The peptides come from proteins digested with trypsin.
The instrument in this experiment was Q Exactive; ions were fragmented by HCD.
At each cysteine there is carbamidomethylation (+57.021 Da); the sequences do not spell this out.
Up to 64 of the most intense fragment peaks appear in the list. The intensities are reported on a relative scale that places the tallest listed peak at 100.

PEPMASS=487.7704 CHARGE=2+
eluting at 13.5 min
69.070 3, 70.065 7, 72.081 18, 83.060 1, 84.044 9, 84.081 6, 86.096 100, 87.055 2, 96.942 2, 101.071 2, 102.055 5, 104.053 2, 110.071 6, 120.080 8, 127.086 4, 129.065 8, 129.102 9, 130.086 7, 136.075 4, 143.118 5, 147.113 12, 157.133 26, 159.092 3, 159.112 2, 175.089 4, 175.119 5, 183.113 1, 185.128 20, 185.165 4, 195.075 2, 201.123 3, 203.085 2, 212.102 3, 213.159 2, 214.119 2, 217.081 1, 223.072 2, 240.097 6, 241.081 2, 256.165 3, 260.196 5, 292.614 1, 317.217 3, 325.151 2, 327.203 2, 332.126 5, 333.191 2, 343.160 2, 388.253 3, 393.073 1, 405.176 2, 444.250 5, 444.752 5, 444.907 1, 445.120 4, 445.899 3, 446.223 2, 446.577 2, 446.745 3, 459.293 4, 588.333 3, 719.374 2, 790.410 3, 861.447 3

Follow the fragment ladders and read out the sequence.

Taking the precursor at m/z 487.7704 with its charge of 2+, we get a neutral mass of 973.526 Da.

y ions: C-terminus first, starting mass water plus a proton (19.018):
y1 147.113: +128.095 = K
y2 260.196: +113.083 = L/I
y3 317.217: +57.021 = G
y4 388.253: +71.036 = A
y5 459.293: +71.040 = A
y6 588.333: +129.040 = E
y7 719.374: +131.041 = M
y8 790.410: +71.036 = A
y9 861.447: +71.037 = A
How far from the last y ion to MH+? 113.09 = L/I

b series read N-terminus first; origin at a proton (1.007):
b2 185.128: +184.121 = maybe A + L/I; order not shown
b3 256.165: +71.037 = A

Matched peptide: IAAMEAAGIK. Calculated mass: 973.527 Da. The ladders do not distinguish L from I.

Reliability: 0.99
Fragment annotation: 84.04 imm E-H2O | 84.08 imm K-NH3 | 86.10 imm L/I | 101.07 AG-CO internal | 102.06 imm E | 104.05 imm M | 129.07 AG internal | 129.10 y1-H2O | 130.09 y1-NH3 | 147.11 y1 | 157.13 a2 | 175.09 AM-CO internal | 185.13 b2 | 203.09 AM internal | 256.17 b3 | 260.20 y2 | 317.22 y3 | 332.13 AME internal | 388.25 y4 | 459.29 y5 | 588.33 y6 | 719.37 y7 | 790.41 y8 | 861.45 y9